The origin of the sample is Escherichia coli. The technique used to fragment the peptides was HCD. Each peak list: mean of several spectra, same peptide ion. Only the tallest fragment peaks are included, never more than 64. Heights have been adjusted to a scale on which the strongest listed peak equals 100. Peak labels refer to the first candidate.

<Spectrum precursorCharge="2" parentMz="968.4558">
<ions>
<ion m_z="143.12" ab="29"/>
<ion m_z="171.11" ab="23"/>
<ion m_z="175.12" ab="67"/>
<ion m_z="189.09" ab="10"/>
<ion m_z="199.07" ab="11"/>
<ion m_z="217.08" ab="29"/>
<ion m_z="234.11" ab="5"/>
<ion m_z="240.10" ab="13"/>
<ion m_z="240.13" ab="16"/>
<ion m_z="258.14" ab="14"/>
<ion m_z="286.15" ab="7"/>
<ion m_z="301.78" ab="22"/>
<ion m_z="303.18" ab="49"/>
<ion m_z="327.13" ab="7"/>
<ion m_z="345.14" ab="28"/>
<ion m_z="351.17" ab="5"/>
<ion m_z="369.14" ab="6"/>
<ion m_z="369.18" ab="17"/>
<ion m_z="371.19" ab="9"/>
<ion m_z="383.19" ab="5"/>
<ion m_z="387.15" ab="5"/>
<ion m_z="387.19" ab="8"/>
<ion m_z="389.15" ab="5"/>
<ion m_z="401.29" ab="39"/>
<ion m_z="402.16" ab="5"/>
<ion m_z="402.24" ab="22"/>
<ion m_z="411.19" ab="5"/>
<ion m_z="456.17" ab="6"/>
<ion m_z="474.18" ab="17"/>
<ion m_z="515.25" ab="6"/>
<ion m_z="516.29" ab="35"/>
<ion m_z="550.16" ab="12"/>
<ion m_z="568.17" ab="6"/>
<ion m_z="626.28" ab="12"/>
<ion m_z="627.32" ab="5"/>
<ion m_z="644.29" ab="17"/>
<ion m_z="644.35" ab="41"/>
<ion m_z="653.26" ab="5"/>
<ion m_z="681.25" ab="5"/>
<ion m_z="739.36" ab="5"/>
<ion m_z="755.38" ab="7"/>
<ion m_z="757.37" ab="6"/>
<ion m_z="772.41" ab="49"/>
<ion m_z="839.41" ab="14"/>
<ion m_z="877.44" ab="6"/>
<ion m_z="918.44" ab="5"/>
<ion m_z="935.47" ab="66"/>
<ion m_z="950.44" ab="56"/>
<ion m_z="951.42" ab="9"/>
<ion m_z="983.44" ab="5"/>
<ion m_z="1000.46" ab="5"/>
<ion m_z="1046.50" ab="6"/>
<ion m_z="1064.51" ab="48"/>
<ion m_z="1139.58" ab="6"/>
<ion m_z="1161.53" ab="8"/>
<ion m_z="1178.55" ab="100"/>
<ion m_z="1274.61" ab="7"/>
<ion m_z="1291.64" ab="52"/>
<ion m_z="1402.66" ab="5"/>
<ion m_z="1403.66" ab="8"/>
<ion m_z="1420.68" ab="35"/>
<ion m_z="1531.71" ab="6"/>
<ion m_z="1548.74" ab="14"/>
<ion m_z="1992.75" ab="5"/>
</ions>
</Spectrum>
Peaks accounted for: y1 at 175.12; y2 at 303.18; y3 at 402.24; y4 at 516.29; y5 at 644.35; y6 at 772.41; y7 at 935.47; y8 at 1064.51; b2 at 171.11; b3 at 258.14; b4 at 387.19; b5 at 515.25; b6 at 644.29; b7 at 757.37; y2-NH3 at 286.15; y5-NH3 at 627.32; y6-NH3 at 755.38; y7-NH3 at 918.44; y8-H2O at 1046.50; y9-H2O at 1161.53; y10-H2O at 1274.61; y11-H2O at 1403.66; y12-H2O at 1531.71; b3-H2O at 240.13; b4-H2O at 369.18; b6-H2O at 626.28; b7-H2O at 739.36; b9-H2O at 983.44; a2 at 143.12; SE-CO internal at 189.09; SE-H2O internal at 199.07; SE internal at 217.08; SEQ-H2O internal at 327.13; SEQ internal at 345.14; EQE-H2O internal at 369.14; QEL internal at 371.19; EQE internal at 387.15; SEQE internal at 474.18
Top candidate: GISEQELN[+0.9840]EYQQNVQR (confidence 0.95)
PTMs: deamidation on N8 | Intensity explained: 62% | Stretches of unproven order: G1-I2